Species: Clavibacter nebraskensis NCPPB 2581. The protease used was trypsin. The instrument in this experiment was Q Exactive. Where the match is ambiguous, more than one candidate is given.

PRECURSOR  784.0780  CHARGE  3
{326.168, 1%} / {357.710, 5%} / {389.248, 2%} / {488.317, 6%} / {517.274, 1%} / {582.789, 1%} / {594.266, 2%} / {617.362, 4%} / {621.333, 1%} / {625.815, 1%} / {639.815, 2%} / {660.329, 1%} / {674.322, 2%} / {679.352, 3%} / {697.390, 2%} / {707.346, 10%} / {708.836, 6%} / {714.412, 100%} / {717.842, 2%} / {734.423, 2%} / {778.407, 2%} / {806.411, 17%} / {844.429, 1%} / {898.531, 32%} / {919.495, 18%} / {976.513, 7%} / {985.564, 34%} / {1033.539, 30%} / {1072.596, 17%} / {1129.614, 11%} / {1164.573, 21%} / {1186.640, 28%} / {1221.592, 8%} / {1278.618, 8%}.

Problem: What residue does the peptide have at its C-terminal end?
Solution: Arginine, symbol R.

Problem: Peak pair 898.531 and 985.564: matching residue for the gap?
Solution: They sit 87.033 apart, and that matches serine (S) (residue mass 87.032).

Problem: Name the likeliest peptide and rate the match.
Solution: GQGVDHIVLGGMGGSSLAPEVITR
Probability: 0.99

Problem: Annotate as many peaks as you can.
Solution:
389.248 y3 +ITR
488.317 y4 +V
617.362 y5 +E
714.412 y6 +P
357.710 y6^2+
898.531 y8 +LA
985.564 y9 +S
1072.596 y10 +S
1129.614 y11 +G
1186.640 y12 +G
594.266 b6
707.346 b7 +I
806.411 b8 +V
919.495 b9 +L
976.513 b10 +G
1033.539 b11 +G
517.274 b11^2+
1164.573 b12 +M
582.789 b12^2+
1221.592 b13 +G
1278.618 b14 +G
639.815 b14^2+
697.390 y6-17
674.322 b15-18^2+
717.842 b16-18^2+
679.352 a7
778.407 parent-17^3+
326.168 PEV internal

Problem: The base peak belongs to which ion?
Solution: The m/z 714.412 peak is y6, meaning the last 6 residues (PEVITR), charge 1+.

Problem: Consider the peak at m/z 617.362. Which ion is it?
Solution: The annotation at m/z 617.362 is y5, which stands for the last 5 residues (EVITR), charge 1+.

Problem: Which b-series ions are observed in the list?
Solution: b6, b7, b8, b9, b10, b11, b12, b13 and b14.